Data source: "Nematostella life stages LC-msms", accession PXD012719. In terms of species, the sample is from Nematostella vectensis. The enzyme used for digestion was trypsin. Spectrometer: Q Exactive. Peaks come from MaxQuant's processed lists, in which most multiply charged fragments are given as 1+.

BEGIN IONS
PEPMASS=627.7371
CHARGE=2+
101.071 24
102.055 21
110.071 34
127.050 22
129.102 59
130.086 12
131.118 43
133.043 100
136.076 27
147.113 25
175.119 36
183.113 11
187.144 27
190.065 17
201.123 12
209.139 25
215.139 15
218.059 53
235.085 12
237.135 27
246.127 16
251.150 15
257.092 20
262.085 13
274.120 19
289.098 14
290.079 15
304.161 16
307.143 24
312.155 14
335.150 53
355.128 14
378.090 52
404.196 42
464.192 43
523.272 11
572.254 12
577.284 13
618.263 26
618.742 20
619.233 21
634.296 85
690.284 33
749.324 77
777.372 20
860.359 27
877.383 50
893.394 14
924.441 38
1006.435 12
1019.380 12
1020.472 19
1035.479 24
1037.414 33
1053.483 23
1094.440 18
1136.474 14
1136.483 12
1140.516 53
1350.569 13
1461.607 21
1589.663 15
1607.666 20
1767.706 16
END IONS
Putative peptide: C[Carbamidomethyl]GC[Carbamidomethyl]QDGLEC[Carbamidomethyl]R, almost certain
Modified residues: carbamidomethylation on C1, carbamidomethylation on C3 and carbamidomethylation on C9; Molecular formula: C45H75N17O19S3; Mass error: +0.7 ppm; Cleavages seen: 8 of 9; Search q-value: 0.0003; Measured neutral mass: 1253.460 Da; Order taken from the database: G6-L7
Fragment assignments:
- Imm-Q, 101.071
- Imm-E, 102.055
- a1, 133.043
- y1, 175.119
- a2, 190.065
- b2, 218.059
- int. EC[Carbamidomethyl]-28, 262.085
- int. C[Carbamidomethyl]Q, 289.098
- int. EC[Carbamidomethyl], 290.079
- y2, 335.150
- b3, 378.090
- y3, 464.192
- y5, 634.296
- y6, 749.324
- y7-17, 860.359
- y7, 877.383
- y8, 1037.414
- y9, 1094.440